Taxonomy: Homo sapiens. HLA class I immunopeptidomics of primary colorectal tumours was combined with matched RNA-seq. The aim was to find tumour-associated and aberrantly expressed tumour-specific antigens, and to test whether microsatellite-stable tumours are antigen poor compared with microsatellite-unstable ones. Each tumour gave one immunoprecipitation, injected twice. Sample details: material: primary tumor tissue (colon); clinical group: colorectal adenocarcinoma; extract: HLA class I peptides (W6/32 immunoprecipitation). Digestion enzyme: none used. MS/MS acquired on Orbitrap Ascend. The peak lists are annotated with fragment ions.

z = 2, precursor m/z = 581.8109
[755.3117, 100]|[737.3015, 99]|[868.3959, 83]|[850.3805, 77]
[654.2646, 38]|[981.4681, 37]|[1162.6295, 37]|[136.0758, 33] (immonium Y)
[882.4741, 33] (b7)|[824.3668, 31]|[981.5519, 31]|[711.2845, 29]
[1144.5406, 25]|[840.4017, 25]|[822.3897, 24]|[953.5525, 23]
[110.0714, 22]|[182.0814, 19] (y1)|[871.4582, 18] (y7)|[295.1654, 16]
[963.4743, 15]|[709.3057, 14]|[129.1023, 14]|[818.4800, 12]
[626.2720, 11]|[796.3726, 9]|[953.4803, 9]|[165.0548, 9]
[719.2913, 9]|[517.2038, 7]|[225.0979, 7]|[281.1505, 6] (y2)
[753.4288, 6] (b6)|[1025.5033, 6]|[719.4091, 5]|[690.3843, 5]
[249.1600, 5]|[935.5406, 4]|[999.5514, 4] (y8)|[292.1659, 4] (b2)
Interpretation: YKKYGLEVY, 0.99
Modifications: none; Calculated monoisotopic mass: 1161.6070 Da; Mass error: +0.2 ppm; Intensity explained: 13%; Cleavages seen: 5 of 8; From protein: Mucin-2 (MUC2, Q02817); Neutral mass: 1161.607 Da
Looks chimeric with: HSEYHTLLY, charge 2, m/z 581.78; its peaks: 225.10: b2; 295.17: y2; 517.20: b4; 654.26: b5; 755.31: b6; 868.40: b7